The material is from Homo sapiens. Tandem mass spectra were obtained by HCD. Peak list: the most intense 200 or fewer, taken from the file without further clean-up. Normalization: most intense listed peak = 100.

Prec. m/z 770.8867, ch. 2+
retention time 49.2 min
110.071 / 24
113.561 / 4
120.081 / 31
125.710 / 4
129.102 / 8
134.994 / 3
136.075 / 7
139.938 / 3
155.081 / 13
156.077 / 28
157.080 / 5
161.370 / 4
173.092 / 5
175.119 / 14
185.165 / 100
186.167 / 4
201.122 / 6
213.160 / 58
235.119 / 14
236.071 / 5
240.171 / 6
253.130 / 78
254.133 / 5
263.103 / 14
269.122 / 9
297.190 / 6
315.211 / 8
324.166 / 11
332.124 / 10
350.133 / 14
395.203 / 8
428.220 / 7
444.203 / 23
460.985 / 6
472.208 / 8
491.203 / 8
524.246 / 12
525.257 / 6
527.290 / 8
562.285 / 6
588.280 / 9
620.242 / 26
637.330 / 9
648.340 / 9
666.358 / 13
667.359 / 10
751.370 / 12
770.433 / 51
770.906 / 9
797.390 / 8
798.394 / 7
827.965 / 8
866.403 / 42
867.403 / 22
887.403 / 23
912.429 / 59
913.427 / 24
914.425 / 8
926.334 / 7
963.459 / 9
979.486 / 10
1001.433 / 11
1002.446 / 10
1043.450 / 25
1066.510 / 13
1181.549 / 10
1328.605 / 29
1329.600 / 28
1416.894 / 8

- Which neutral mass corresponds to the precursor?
  That works out to 1539.759 Da: (m/z − 1.00728) × 2.

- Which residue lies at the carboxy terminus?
  Histidine (H)

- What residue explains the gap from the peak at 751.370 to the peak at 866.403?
  The difference is 115.033, which corresponds to aspartate (D), residue mass 115.027.

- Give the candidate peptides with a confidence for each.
  IVFDSIDNLEAAPH [0.99]

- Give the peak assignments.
  110.07: imm. H
120.08: imm. F
156.08: y1
157.08: y1 isotope
185.17: a2
186.17: a2 isotope
201.12: internal-SI
213.16: b2
235.12: y2-H2O
253.13: y2
254.13: y2 isotope
263.10: internal-FD
324.17: y3
332.12: internal-FDS-H2O
350.13: internal-FDS
395.20: y4
524.25: y5
562.29: b5
637.33: y6
751.37: y7
866.40: y8
867.40: y8 isotope
887.40: b8-NH3
979.49: y9
1066.51: y10
1181.55: y11
1328.61: y12
1329.60: y12 isotope

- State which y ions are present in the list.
  y1, y2, y3, y4, y5, y6, y7, y8, y9, y10, y11 and y12.